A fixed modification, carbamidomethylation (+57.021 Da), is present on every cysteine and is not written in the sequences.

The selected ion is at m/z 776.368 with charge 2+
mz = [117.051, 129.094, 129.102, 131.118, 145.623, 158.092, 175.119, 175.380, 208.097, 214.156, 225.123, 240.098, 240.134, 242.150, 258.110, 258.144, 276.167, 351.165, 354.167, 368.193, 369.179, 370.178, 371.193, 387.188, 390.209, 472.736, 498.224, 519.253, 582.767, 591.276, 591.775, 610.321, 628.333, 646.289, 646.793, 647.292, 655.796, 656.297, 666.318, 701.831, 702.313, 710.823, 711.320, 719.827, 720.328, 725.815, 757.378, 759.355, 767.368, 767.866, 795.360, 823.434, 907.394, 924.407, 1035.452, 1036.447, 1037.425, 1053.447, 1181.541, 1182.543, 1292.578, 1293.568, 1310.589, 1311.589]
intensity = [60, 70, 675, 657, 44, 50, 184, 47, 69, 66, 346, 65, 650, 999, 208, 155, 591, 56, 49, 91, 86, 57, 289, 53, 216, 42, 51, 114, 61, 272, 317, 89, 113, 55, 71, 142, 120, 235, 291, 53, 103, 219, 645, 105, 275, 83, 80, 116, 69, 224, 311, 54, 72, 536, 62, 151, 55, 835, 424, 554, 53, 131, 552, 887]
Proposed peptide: IQEKEEEFENTR, 99%
Modified residues: none; Formula: C65H102N18O26; Calculated monoisotopic mass: 1550.7213 Da; Backbone bonds with an ion: 11 of 11; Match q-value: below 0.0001; Residues the ladder does not order: none
Ions assigned: y1-NH3 (158.092); y1 (175.119); a2 (214.156); b2-NH3 (225.123); internal QE-H2O (240.098); internal EK-H2O (240.134); b2 (242.150); internal QE (258.110); internal EK (258.144); y2 (276.167); b3-NH3 (354.167); internal EKE-H2O (369.179); b3 (371.193); internal EKE (387.188); y3 (390.209); y4 (519.253); y9-NH3²⁺ (582.767); y9²⁺ (591.276); y9²⁺ M+1 (591.775); b5-H2O (610.321); b5 (628.333); y10-H2O²⁺ (646.793); y10-NH3²⁺ (647.292); y10²⁺ (655.796); y5 (666.318); y11-H2O²⁺ (710.823); y11-NH3²⁺ (711.320); y11²⁺ (719.827); b6 (757.378); prec-H2O²⁺ (767.368); y6 (795.360); y7 (924.407); y8 (1053.447); y9 (1181.541); y9 M+1 (1182.543); y10-H2O (1292.578); y10-NH3 (1293.568); y10 (1310.589)

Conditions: Conditions of this sample: material: dried whole insect powder. Peptides were generated by digestion with trypsin. Tandem mass spectra were obtained on Q Exactive HF.